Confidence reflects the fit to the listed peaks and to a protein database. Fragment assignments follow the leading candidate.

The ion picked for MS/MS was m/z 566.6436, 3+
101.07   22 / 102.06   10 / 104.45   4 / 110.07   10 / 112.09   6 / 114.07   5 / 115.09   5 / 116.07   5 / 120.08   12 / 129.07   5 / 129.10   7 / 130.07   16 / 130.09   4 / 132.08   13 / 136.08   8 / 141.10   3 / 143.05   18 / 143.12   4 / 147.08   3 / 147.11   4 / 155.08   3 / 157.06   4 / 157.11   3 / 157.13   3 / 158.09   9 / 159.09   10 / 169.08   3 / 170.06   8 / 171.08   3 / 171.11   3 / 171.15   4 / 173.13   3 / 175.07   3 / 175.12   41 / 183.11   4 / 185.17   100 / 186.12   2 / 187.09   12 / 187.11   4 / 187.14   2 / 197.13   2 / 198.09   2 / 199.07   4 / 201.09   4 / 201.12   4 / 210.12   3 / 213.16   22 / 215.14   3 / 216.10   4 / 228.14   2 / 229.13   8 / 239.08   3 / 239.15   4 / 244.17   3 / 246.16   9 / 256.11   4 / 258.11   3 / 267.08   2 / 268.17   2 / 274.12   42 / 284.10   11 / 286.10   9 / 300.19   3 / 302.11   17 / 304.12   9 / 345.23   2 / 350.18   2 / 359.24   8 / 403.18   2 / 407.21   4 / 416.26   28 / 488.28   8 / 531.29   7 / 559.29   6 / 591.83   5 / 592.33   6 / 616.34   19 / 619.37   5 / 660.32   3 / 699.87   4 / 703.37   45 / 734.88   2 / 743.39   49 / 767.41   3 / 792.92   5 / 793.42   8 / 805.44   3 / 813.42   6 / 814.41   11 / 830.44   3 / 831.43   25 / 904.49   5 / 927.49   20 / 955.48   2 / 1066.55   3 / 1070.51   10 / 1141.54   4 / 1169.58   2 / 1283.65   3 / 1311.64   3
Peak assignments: 175.12 -> y1, 246.16 -> y2, 345.23 -> y3, 416.26 -> y4, 531.29 -> y5, 660.32 -> y6, 830.44 -> y8, 927.49 -> y9, 591.83 -> y11++, 699.87 -> y13++, 743.39 -> y14++, 792.92 -> y15++, 213.16 -> b2, 300.19 -> b3, 157.11 -> y1-H2O, 158.09 -> y1-NH3, 229.13 -> y2-NH3, 813.42 -> y8-NH3, 407.21 -> y8-NH3++, 1066.55 -> y10-NH3, 734.88 -> y14-NH3++, 185.17 -> a2, 268.17 -> int(PAV), 286.10 -> int(SSE-H2O), 304.12 -> int(SSE), 403.18 -> int(VSSE), 102.06 -> E immonium, 112.09 -> R-NH3 immonium, 592.33 -> y11++ iso1, 793.42 -> y15++ iso1
Peptide: LVSSEVRPAVEDAVAR (99%)
Molecular formula: C72H124N22O25; Calculated monoisotopic mass: 1696.9108 Da; Mass error: -1.1 ppm; Backbone bonds with an ion: 12 of 15; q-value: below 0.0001; Neutral mass: 1696.909 Da; Order not shown by the fragments: S4-E5, V6-R7, A9-V10
Looks chimeric with: DWQSGAELAR (2+, m/z 566.77): 302.11 -> b2, 359.24 -> y3, 488.28 -> y4, 616.34 -> y6, 703.37 -> y7, 831.43 -> y8

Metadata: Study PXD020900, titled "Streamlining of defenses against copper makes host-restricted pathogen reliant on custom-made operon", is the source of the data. Biological source: Bordetella bronchiseptica. The sample: material: cells; medium: Stainer-Scholte medium. The digest was prepared with trypsin. Acquired on Q Exactive.